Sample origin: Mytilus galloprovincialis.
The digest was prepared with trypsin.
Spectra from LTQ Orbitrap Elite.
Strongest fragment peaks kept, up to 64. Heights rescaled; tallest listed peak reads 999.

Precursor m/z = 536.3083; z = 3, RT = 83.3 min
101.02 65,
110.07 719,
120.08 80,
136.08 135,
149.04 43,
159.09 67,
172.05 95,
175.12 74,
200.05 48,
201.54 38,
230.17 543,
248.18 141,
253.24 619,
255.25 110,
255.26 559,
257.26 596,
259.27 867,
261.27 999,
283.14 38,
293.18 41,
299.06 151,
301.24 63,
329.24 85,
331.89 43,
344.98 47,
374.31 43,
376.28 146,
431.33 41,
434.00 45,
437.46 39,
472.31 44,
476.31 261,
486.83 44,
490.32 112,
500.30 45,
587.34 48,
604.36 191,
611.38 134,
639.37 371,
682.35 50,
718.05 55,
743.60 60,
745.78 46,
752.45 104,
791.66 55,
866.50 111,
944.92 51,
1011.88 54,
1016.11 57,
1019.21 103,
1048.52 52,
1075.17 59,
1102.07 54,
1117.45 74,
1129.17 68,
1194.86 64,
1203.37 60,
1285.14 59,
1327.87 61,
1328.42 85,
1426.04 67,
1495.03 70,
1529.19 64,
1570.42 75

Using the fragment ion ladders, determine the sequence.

The precursor appears at m/z 536.3083 with charge 3+; its neutral mass is 1605.903 Da.

y ladder, read from the C-terminal end, beginning with water plus a proton (19.018):
y1 376.28: +357.26 = K(+229.16)
y2 490.32: +114.04 = N
y3 604.36: +114.04 = N
End of the y ladder to MH+: 1002.55 = a gap of unknown composition

For the b series, read from the N-terminus and start from a proton (1.007):
b1 329.24: +328.23 = V with the terminal +229.16
b2 476.31: +147.07 = F
b3 639.37: +163.06 = Y
b4 752.45: +113.08 = L/I
b5 866.50: +114.05 = N

The complement of y 604.36 lies 137.06 from b 866.50: H

matched_peptide = [TMT6plex]-VFYINHNNK[TMT6plex]; calculated_mass = 1605.903 Da. These steps cannot tell L from I.

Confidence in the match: 99%
Annotation:
* 110.07 = H immonium
* 230.17 = whole tag
* 639.37 = b3
* 476.31 = b2
* 604.36 = y3
* 376.28 = y1
* 136.08 = Y immonium
* 611.38 = a3
* 490.32 = y2
* 866.50 = b5
* 752.45 = b4
* 329.24 = b1
* 120.08 = F immonium
* 301.24 = a1
* 472.31 = y2-H2O